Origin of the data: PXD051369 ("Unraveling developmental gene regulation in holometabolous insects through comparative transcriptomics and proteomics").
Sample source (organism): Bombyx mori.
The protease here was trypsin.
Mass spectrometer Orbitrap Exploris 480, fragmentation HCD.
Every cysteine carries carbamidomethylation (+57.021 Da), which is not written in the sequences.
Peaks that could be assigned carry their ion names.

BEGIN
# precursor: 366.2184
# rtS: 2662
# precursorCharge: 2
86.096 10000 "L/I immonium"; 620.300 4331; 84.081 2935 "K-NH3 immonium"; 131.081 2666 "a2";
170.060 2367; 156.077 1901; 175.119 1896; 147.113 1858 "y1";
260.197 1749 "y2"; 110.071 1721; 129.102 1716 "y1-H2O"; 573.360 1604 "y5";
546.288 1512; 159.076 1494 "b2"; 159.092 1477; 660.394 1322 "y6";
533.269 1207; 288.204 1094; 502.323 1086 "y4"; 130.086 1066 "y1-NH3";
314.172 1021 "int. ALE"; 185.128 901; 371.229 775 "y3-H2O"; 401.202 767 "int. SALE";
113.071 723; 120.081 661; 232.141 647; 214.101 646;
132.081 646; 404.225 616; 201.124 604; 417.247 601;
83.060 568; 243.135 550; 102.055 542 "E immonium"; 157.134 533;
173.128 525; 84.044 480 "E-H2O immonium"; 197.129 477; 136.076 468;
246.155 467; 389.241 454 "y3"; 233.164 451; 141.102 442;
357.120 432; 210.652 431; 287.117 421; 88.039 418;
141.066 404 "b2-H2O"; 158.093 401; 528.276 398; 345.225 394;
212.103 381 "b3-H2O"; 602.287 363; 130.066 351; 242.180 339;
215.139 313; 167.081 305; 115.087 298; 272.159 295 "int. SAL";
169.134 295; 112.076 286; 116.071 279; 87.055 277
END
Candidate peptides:
1. ASALEIK | 99%
Elemental formula: C32H58N8O11; Calculated monoisotopic mass: 730.4225 Da; Explained intensity: 49%; Backbone bonds with an ion: 6 of 6; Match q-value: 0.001; Protein: ATP synthase F(0) complex subunit e, mitochondrial (778517, Q1HQ06); Position in protein: 67-73; Organism: Bombyx mori